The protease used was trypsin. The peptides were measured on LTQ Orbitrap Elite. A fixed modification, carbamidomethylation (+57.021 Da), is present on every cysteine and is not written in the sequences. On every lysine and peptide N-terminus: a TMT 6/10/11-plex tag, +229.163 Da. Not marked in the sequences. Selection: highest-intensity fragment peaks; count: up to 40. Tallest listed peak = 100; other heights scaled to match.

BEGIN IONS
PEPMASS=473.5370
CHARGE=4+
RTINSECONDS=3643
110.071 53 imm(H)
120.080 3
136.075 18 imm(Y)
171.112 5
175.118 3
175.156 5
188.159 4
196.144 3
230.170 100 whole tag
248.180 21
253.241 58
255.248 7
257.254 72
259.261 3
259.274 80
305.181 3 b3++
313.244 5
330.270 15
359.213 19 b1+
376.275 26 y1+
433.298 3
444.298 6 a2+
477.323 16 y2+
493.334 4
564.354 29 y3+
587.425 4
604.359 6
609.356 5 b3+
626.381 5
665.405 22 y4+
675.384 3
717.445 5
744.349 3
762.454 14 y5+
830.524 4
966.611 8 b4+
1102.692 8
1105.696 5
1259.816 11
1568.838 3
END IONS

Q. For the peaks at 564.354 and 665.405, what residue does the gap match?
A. Measured gap 101.051 versus residue mass 101.048: a match to threonine (T).

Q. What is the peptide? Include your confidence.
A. ELHKYPTSTK [0.99]